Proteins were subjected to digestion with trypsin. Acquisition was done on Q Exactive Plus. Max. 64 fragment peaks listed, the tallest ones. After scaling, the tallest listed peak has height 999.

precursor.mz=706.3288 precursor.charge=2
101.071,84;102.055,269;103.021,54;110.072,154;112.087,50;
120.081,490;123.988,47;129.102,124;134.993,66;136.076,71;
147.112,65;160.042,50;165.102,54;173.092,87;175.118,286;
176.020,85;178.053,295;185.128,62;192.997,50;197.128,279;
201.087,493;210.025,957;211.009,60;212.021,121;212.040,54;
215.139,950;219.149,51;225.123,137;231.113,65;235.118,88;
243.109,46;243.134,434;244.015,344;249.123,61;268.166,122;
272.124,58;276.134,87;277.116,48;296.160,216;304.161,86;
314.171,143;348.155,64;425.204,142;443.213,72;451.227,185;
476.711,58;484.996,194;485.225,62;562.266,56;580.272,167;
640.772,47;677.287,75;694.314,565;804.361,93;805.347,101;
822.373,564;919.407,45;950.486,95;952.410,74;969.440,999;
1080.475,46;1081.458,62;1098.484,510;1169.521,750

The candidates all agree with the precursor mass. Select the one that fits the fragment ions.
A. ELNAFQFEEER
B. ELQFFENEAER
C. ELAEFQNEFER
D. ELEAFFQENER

Candidate C.

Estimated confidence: confident, 99%
Fragment assignments: [(101.071, "immonium Q"), (102.055, "a1"), (112.087, "immonium R-NH3"), (120.081, "immonium F"), (173.092, "int(AE-CO)"), (175.118, "y1"), (185.128, "int(LA)"), (201.087, "int(AE)"), (215.139, "a2"), (225.123, "b2-H2O"), (243.109, "int(QN)"), (243.134, "b2"), (249.123, "int(EF-CO)"), (276.134, "int(FQ)"), (277.116, "int(EF)"), (296.160, "b3-H2O"), (304.161, "y2"), (314.171, "b3"), (348.155, "int(AEF)"), (425.204, "b4-H2O"), (443.213, "b4"), (451.227, "y3"), (476.711, "y7-NH3++"), (485.225, "y7++"), (562.266, "y4-H2O"), (580.272, "y4"), (677.287, "y5-NH3"), (694.314, "y5"), (804.361, "y6-H2O"), (805.347, "y6-NH3"), (822.373, "y6"), (952.410, "y7-NH3"), (969.440, "y7"), (1080.475, "y8-H2O"), (1081.458, "y8-NH3"), (1098.484, "y8"), (1169.521, "y9")]